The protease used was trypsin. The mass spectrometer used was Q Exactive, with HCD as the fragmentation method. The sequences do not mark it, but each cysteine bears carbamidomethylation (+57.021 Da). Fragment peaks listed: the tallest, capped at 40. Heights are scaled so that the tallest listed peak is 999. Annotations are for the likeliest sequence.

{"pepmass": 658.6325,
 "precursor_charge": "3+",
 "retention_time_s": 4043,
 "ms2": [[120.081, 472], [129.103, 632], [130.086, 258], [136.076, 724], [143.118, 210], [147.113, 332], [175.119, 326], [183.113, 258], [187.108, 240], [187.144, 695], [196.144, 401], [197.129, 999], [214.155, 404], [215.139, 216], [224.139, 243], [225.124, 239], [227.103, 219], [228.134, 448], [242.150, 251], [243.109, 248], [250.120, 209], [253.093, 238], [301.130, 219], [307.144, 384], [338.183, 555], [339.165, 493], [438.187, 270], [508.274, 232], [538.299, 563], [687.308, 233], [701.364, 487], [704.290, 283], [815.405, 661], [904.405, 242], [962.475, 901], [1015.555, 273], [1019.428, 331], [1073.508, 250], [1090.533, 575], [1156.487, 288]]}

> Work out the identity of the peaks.
- immonium Y, 136.076
- y1-H2O, 129.103
- b3-H2O, 338.183
- b3-NH3, 339.165
- a2, 214.155
- y2, 307.144
- y1, 147.113
- y8, 1019.428
- y9, 1156.487
- y5, 704.290
- y3, 438.187
- y1-NH3, 130.086
- b2, 242.150
- b2-H2O, 224.139
- y7, 904.405
- b2-NH3, 225.124
- b6-H2O, 687.308

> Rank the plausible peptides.
QLNYDAIHDTVHEMCK
P(correct): 99%
Other candidates: none found

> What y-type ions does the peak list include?
y1, y2, y3, y5, y7, y8 and y9.

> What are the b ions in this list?
b2.